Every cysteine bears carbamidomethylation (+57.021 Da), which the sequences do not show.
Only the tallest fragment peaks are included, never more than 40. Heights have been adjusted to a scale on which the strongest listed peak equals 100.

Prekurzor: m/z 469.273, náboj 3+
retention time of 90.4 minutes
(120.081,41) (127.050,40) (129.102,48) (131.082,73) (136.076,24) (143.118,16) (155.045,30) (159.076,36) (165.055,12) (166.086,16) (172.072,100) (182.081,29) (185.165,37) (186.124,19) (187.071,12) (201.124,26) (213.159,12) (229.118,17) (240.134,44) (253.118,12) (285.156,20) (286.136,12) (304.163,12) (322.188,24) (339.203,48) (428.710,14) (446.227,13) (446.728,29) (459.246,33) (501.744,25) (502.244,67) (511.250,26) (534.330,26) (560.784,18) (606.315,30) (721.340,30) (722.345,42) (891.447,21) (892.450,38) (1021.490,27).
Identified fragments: y1 = 182.08 | y2 = 253.12 | b2 = 159.08 | a2 = 131.08 | immonium Y = 136.08
Peptide: SALGKLLDKVQAY (90%)
Formula: C64H108N16O19
Bonds covered: 3 of 12
Source protein: Gap junction alpha-1 protein (GJA1, P17302)
Species: Homo sapiens
Order not fixed by the main ion series: S1-A2, L3-Q11
Probable second peptide in the scan: GNLVEGLDFHRF, charge 3, m/z 468.57; its peaks: y1 = 166.09 | b2 = 172.07 | b3 = 285.16 | y2 = 322.19 | y3 = 459.25 | y4 = 606.32 | y5 = 721.34 | y7 = 891.45

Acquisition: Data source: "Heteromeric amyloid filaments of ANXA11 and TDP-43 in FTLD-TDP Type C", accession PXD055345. The sample derives from Homo sapiens. The protease here was chymotrypsin. Data were collected with HCD fragmentation on Q Exactive Plus.